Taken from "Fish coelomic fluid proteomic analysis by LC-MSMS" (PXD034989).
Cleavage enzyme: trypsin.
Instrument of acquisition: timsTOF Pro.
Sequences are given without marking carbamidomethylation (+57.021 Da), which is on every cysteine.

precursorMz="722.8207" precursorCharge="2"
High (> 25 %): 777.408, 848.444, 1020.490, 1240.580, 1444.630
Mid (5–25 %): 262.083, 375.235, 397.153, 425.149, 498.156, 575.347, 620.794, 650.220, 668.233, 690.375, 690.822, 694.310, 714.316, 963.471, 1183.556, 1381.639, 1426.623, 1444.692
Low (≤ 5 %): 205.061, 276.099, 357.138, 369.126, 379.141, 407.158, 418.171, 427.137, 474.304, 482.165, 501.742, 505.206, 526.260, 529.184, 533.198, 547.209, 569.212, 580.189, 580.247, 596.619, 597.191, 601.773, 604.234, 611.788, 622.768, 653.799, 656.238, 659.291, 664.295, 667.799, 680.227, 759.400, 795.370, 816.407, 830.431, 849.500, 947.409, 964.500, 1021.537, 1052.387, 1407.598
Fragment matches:
| m/z | ion |
|---|---|
| 375.24 | y3 |
| 474.30 | y4 |
| 575.35 | y5 |
| 690.38 | y6 |
| 777.41 | y7 |
| 848.44 | y8 |
| 963.47 | y9 |
| 1020.49 | y10 |
| 1183.56 | y11 |
| 1240.58 | y12 |
| 620.79 | y12++ |
| 694.31 | y13++ |
| 205.06 | b2 |
| 262.08 | b3 |
| 425.15 | b4 |
| 482.17 | b5 |
| 597.19 | b6 |
| 668.23 | b7 |
| 759.40 | y7-H2O |
| 830.43 | y8-H2O |
| 501.74 | y10-H2O++ |
| 611.79 | y12-H2O++ |
| 418.17 | b5-CH4SO |
| 533.20 | b6-CH4SO |
| 604.23 | b7-CH4SO |
| 650.22 | b7-H2O |
| 1052.39 | b11-H2O |
| 397.15 | a4 |
| 690.82 | parent-CH4SO++ |
| 714.32 | parent-NH3++ |
| 1444.63 | parent |
| 407.16 | int YGDA |
Matches:
#1 GM[+15.9949]GYGDASDTVVTR | 99%
Modified residues: oxidation on M2
Molecular formula: C58H93N17O24S
Error: -2.2 ppm
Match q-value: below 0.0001
From protein: Uncharacterized protein (A0A8D0CQW3)
Protein positions: 95-108
Measured neutral mass: 1443.627 Da
Residues whose order the peaks leave open: V12-R14